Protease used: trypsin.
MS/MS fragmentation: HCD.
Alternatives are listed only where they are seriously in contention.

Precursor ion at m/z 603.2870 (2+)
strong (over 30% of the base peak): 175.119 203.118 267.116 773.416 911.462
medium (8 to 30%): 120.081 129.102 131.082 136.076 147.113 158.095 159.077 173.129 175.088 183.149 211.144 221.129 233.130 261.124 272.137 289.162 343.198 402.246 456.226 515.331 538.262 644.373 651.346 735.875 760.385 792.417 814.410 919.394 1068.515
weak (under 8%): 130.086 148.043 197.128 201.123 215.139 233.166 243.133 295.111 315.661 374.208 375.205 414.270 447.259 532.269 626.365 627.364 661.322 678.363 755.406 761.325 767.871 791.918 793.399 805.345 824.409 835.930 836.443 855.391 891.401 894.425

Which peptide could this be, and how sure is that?
#1 M[Oxidation]FPYIYAER: secure, 99%

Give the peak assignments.
175.119 y1 | 538.262 y4 | 651.346 y5 | 814.410 y6 | 911.462 y7 | 295.111 b2 | 158.095 y1-NH3 | 261.124 y4-NH3(2+) | 267.116 a2 | 374.208 int. PYI | 120.081 F immonium | 136.076 Y immonium